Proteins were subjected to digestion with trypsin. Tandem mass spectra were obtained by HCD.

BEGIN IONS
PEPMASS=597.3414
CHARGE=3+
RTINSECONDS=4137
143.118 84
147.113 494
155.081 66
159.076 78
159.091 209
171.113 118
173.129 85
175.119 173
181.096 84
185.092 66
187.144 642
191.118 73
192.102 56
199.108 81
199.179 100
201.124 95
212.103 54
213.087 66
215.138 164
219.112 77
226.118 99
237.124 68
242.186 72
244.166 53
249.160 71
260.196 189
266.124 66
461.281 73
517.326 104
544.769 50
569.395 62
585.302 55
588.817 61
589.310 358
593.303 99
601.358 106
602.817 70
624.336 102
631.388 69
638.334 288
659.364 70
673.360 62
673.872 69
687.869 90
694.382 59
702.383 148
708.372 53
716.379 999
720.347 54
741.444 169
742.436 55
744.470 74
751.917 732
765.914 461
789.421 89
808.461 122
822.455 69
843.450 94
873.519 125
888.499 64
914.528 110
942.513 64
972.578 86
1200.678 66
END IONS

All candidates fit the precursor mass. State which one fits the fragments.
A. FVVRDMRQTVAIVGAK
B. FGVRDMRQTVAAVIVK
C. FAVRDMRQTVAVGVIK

Answer: C
A count of matched b and y ions gives 3 for A, 3 for B and 12 for C.

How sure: 99%
Assignments:
147.113,y1
191.118,a2
219.112,b2
242.186,y2-H2O
260.196,y2
544.769,b9-NH3++
589.310,b5
601.358,y11++
602.817,b10++
638.334,b11++
687.869,b12++
716.379,b13++
720.347,b6
765.914,b14++
822.455,b15++